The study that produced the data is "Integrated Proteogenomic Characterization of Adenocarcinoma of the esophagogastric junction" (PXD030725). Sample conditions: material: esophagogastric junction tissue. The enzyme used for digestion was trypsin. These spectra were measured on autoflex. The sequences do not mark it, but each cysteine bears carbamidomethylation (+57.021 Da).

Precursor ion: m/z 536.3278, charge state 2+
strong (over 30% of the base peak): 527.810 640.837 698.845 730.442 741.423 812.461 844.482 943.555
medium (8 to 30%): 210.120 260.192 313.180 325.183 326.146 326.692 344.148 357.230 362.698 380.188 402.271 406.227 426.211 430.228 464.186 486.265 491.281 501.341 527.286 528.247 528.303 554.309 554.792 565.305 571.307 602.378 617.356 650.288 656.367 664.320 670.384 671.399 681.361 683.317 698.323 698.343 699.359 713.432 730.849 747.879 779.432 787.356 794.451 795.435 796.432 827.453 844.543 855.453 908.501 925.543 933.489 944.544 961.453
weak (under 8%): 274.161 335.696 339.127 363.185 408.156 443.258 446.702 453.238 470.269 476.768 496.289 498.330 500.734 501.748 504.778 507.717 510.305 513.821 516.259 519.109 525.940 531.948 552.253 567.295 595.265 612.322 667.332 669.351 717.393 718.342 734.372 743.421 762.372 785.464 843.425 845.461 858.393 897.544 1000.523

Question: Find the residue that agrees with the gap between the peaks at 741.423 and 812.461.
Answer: Between the peaks lies a gap of 71.038, matching alanine (A), for which the residue mass is 71.037.

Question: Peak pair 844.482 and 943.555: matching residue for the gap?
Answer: gap=99.073; residue=valine (V); residue mass=99.068

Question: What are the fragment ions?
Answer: 260.19 is y2; 402.27 is y4; 501.34 is y5; 602.38 is y6; 730.44 is y7; 844.48 is y8; 943.56 is y9; 470.27 is b4; 571.31 is b5; 670.38 is b6; 335.70 is b6(2+); 741.42 is b7; 812.46 is b8; 925.54 is b9; 827.45 is y8-17; 325.18 is b3-17; 453.24 is b4-17; 326.69 is b6-18(2+); 362.70 is b7-17(2+); 794.45 is b8-18; 795.44 is b8-17; 908.50 is b9-17; 713.43 is a7; 897.54 is a9; 527.81 is precursor-17(2+)

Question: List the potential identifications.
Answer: KVNQTVAALK [0.99]

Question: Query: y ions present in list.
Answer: y2, y4, y5, y6, y7, y8 and y9.

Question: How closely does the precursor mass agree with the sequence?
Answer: Against the calculated m/z of 536.3297, the error is -3.5 ppm.

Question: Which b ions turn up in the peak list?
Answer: b4, b5, b6, b7, b8 and b9.